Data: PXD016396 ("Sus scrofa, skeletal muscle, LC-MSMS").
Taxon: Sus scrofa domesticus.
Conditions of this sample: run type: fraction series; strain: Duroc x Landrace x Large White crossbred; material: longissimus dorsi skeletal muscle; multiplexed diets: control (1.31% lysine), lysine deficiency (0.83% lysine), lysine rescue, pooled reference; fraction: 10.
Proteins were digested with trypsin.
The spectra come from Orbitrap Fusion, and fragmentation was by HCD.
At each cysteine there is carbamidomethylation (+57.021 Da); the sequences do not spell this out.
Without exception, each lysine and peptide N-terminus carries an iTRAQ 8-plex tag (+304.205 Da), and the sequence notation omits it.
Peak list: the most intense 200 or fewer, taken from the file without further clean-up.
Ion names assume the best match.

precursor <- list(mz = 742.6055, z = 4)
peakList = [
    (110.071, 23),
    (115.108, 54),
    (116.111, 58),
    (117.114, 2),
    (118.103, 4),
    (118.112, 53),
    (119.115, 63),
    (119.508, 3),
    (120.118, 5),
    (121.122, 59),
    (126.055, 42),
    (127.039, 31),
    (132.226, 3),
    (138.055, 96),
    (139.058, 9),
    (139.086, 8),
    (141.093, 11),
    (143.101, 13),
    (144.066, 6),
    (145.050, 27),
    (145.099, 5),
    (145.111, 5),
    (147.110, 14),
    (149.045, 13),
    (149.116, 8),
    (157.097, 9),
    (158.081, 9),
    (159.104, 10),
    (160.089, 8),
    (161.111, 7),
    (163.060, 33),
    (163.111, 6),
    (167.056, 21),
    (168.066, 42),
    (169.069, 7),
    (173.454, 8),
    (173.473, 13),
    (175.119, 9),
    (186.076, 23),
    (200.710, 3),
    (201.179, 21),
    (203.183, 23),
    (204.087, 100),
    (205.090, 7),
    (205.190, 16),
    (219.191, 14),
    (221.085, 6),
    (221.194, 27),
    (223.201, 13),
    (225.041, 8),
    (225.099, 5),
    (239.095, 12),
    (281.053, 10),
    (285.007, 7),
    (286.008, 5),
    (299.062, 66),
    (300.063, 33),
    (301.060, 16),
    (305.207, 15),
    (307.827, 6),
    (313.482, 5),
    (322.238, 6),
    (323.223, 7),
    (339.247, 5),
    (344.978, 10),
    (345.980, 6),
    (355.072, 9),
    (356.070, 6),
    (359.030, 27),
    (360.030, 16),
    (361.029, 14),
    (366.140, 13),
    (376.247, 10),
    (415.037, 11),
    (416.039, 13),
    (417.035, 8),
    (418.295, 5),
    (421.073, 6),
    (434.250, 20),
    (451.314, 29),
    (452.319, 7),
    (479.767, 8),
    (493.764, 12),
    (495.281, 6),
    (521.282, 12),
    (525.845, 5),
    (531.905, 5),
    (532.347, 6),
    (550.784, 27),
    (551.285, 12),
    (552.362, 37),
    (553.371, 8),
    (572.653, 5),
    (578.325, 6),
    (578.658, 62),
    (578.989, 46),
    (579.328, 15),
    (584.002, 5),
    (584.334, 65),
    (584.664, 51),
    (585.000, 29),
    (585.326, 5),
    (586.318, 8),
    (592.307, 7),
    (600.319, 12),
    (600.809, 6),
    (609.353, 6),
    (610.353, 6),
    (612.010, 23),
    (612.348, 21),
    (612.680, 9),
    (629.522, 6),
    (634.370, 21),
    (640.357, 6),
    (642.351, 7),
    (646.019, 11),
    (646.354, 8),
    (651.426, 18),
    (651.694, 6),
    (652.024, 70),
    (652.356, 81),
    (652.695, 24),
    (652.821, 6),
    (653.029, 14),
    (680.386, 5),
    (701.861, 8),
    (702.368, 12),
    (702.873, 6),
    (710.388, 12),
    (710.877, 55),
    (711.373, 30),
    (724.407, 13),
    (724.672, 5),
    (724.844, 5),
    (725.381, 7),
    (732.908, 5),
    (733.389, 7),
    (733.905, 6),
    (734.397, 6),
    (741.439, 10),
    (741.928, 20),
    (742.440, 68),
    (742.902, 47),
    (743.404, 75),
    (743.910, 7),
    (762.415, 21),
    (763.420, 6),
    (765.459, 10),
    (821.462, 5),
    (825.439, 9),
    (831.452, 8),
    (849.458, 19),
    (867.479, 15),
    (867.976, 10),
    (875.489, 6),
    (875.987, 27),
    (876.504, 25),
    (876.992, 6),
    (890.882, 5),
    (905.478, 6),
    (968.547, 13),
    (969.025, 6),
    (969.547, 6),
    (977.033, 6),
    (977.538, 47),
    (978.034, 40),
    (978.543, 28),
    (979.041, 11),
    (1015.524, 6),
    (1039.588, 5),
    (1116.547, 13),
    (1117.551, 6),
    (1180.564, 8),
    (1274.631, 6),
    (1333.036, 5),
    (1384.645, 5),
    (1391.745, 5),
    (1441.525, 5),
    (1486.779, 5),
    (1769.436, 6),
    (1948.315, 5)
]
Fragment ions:
* 451.31 = y_1
* 552.36 = y_2
* 651.43 = y_3
* 434.25 = b_1
* 521.28 = b_2
* 634.37 = b_3
* 762.42 = b_4
* 849.46 = b_5
* 493.76 = b_6²⁺
* 550.78 = b_7²⁺
* 600.32 = b_8²⁺
* 831.45 = b_5-H2O
* 821.46 = a_5
* 138.06 = ox HexNAc fragment
* 144.07 = ox HexNAc fragment
* 168.07 = ox HexNAc-2H2O
* 186.08 = ox HexNAc-H2O
* 204.09 = ox HexNAc
* 366.14 = ox HexHexNAc
* 584.33 = Y0³⁺
* 652.02 = Y1³⁺
* 875.99 = Y0²⁺
* 977.54 = Y1²⁺
* 225.10 = int(SH)
* 110.07 = immonium H
* 115.11 = tag reporter
* 116.11 = tag reporter
* 117.11 = tag reporter
* 118.10 = tag reporter
* 118.11 = tag reporter
* 119.12 = tag reporter
* 120.12 = tag reporter
* 121.12 = tag reporter
* 139.06 = ox HexNAc fragment isotope
* 169.07 = ox HexNAc-2H2O isotope
* 205.09 = ox HexNAc isotope
* 452.32 = y_1 isotope
* 551.29 = b_7²⁺ isotope
* 584.66 = Y0³⁺ isotope
* 585.00 = Y0³⁺ 2nd isotope
* 652.36 = Y1³⁺ isotope
* 652.70 = Y1³⁺ 2nd isotope
* 653.03 = Y1³⁺ 3rd isotope
* 763.42 = b_4 isotope
* 978.03 = Y1²⁺ isotope
* 978.54 = Y1²⁺ 2nd isotope
* 979.04 = Y1²⁺ 3rd isotope
Top candidate: ESLQSHN[Glycan:HexNAc2Hex5]VTK
Conf.: probable, 90%
Mods: an N-glycan of composition HexNAc2Hex5 on N7; Formula: C107[13C]14H203N23[15N]2O59; Calculated monoisotopic mass: 2966.4063 Da; Precursor mass error: -4.5 ppm; Matched intensity: 45%; Bonds covered: 9 of 9; Species: Sus scrofa; Measured neutral mass: 2966.393 Da